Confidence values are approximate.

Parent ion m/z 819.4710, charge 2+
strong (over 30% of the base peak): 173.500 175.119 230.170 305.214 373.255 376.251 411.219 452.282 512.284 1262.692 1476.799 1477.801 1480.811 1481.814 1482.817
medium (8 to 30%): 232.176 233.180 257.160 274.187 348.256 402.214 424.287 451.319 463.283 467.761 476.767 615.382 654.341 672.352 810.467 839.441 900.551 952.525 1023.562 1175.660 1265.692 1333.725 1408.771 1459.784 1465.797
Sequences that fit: {"(+304.21)-ASSSTTLAIEVVR": "99%"}
Precursor error: -2.8 ppm
Explained intensity: 35%
Bond coverage: 9 of 12
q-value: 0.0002
Assignments: 175.119 y1+, 274.187 y2+, 373.255 y3+, 615.382 y5+, 900.551 y8+, 1175.660 y11+, 1262.692 y12+, 376.251 b1+, 463.283 b2+, 839.441 b6+, 952.525 b7+, 1023.562 b8+, 1265.692 b10+, 257.160 y2-NH3+, 348.256 a1+, 810.467 p-H2O++, 305.214 intact tag

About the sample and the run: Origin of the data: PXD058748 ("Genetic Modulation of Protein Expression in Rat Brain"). The sample under study is from Rattus norvegicus. The digestion used trypsin. The measurements used Orbitrap Fusion as the mass spectrometer and HCD for fragmentation.